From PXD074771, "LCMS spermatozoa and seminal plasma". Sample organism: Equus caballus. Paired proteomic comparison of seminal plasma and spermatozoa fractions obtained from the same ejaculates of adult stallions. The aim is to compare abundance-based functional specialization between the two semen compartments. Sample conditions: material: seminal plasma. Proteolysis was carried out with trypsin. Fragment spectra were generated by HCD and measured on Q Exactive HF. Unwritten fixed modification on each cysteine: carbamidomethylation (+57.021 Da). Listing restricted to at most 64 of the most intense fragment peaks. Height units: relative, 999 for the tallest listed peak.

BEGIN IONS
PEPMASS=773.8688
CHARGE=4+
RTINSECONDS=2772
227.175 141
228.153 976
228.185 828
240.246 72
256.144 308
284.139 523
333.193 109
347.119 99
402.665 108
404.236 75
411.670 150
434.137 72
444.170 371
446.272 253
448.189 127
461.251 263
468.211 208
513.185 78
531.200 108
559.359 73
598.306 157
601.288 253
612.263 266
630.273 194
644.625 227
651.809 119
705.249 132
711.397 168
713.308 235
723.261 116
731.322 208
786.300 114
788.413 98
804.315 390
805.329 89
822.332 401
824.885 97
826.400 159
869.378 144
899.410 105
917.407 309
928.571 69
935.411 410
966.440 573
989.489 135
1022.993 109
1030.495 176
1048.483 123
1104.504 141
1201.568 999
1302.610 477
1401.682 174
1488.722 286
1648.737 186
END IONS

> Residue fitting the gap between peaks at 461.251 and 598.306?
Observed 137.055, residue mass 137.059, matched to histidine (H).

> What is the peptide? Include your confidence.
TCTTDGSVLLIPWCSVTPDYDLHGAWK (prob. 0.99)

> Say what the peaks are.
227.175 is int LL, 256.144 is int PW-CO, 284.139 is int PW, 333.193 is y2, 347.119 is int WC, 404.236 is y3, 444.170 is int PWC, 448.189 is int CSVT, 461.251 is y4, 531.200 is int PWCS, 598.306 is y5, 601.288 is y10^2, 630.273 is int PWCSV, 644.625 is y16^3, 651.809 is y11^2, 705.249 is b7-H2O, 711.397 is y6, 723.261 is b7, 731.322 is int PWCSVT, 804.315 is b8-H2O, 822.332 is b8, 824.885 is y14^2, 917.407 is b9-H2O, 935.411 is b9, 966.440 is y16^2, 989.489 is y8, 1022.993 is y17^2, 1030.495 is b10-H2O, 1048.483 is b10, 1104.504 is y9, 1201.568 is y10, 1302.610 is y11, 1401.682 is y12, 1488.722 is y13, 1648.737 is y14

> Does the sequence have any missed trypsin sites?
It has none.

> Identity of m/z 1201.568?
That peak, m/z 1201.568, is y10: the last 10 residues (PDYDLHGAWK), charge 1+.

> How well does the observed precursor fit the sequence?
Computed m/z 773.8678, giving +1.3 ppm error.